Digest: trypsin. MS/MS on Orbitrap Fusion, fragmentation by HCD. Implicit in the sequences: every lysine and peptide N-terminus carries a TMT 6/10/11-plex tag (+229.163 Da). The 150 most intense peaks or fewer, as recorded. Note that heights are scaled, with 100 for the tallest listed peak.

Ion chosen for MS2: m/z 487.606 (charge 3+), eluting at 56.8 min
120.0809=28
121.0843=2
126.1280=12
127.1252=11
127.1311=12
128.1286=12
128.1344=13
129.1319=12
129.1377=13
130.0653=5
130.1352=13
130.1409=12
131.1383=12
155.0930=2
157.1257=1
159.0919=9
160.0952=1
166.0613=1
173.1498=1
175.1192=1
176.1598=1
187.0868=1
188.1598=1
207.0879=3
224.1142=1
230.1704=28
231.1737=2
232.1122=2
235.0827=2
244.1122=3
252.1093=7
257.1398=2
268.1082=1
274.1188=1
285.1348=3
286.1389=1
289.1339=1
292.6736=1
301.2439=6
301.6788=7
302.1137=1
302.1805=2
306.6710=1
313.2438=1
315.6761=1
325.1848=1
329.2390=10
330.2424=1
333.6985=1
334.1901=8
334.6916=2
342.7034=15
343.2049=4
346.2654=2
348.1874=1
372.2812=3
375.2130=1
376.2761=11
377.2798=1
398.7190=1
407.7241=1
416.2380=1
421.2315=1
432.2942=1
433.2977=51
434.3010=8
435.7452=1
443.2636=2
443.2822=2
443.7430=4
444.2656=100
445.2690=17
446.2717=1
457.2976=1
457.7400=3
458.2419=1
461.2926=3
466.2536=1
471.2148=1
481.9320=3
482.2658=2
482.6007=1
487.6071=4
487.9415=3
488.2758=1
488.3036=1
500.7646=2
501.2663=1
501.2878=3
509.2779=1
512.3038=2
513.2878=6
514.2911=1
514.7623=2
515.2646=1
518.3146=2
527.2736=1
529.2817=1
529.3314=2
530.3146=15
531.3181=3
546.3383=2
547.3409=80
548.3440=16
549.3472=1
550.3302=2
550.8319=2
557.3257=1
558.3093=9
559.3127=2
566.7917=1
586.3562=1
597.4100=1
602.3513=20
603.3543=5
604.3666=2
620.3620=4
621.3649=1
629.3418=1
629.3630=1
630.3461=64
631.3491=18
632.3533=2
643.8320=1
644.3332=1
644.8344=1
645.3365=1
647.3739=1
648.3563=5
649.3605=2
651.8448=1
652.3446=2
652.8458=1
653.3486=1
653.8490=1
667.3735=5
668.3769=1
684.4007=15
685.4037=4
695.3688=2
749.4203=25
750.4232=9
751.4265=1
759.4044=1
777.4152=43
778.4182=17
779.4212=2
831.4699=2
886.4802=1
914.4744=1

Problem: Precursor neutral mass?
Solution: Neutral mass = 3 × (m/z − 1.00728) = 1459.796 Da.

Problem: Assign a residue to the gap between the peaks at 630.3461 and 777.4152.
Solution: The distance between the peaks is 147.0691, which fits the residue mass of phenylalanine (F), 147.0684.

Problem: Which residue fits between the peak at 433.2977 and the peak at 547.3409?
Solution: Observed difference: 114.0432. Matching residue: asparagine (N). Residue mass: 114.0429.

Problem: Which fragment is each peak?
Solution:
376.2761 → y1
433.2977 → y2
547.3409 → y3
684.4007 → y4
342.7034 → y4²⁺
831.4699 → y5
416.2380 → y5²⁺
509.2779 → y6²⁺
566.7917 → y7²⁺
329.2390 → b1
444.2656 → b2
630.3461 → b3
777.4152 → b4
914.4744 → b5
457.7400 → b5²⁺
514.7623 → b6²⁺
529.3314 → y3-H2O
530.3146 → y3-NH3
667.3735 → y4-NH3
334.1901 → y4-NH3²⁺
407.7241 → y5-NH3²⁺
500.7646 → y6-NH3²⁺
759.4044 → b4-H2O
301.2439 → a1
602.3513 → a3
749.4203 → a4
886.4802 → a5
481.9320 → parent-NH3³⁺
487.6071 → parent³⁺
224.1142 → internal HN-CO
252.1093 → internal HN
257.1398 → internal FH-CO
274.1188 → internal DW-CO
285.1348 → internal FH
302.1137 → internal DW
471.2148 → internal WFH
120.0809 → Imm-F
159.0919 → Imm-W
230.1704 → tag ion
126.1280 → tag reporter
127.1252 → tag reporter
127.1311 → tag reporter
128.1286 → tag reporter
128.1344 → tag reporter
129.1319 → tag reporter
129.1377 → tag reporter
130.1352 → tag reporter
130.1409 → tag reporter
131.1383 → tag reporter
121.0843 → Imm-F 13C
160.0952 → Imm-W 13C
231.1737 → tag ion 13C
286.1389 → internal FH 13C
330.2424 → b1 13C
334.6916 → y4-NH3²⁺ 13C
343.2049 → y4²⁺ 13C
377.2798 → y1 13C
434.3010 → y2 13C
445.2690 → b2 13C
446.2717 → b2 13C2
458.2419 → b5²⁺ 13C
482.2658 → parent-NH3³⁺ 13C
482.6007 → parent-NH3³⁺ 13C2
487.9415 → parent³⁺ 13C
488.2758 → parent³⁺ 13C2
501.2663 → y6-NH3²⁺ 13C
515.2646 → b6²⁺ 13C
531.3181 → y3-NH3 13C
548.3440 → y3 13C
549.3472 → y3 13C2
603.3543 → a3 13C
631.3491 → b3 13C
632.3533 → b3 13C2
668.3769 → y4-NH3 13C
685.4037 → y4 13C
750.4232 → a4 13C
751.4265 → a4 13C2
778.4182 → b4 13C
779.4212 → b4 13C2

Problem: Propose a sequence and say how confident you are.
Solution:
* VDWFHNGK [99%]

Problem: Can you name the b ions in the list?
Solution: b1, b2, b3, b4, b5 and b6.